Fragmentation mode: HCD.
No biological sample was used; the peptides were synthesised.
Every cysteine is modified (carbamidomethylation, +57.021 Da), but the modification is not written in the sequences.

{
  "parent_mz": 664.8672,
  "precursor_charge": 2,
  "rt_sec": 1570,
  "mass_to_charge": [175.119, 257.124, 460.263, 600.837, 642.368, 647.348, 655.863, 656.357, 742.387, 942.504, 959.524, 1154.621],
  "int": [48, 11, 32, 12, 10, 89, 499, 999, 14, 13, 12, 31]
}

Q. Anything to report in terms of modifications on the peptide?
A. No.

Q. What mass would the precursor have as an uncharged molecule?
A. A neutral mass of 1327.720 Da follows from (m/z − 1.00728) × 2.

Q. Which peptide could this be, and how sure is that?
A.
1) QQLSLAVERER (confidence 0.99)

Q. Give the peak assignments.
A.
y1: 175.119
y3: 460.263
y8: 959.524
y10++: 600.837
b2: 257.124
b10: 1154.621
y6-NH3: 742.387
y8-NH3: 942.504
precursor-H2O++: 655.863
precursor-NH3++: 656.357

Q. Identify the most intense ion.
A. The annotation at m/z 656.357 is precursor-NH3++, which stands for the whole peptide after loss of ammonia.

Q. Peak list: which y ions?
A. y1, y3, y8 and y10.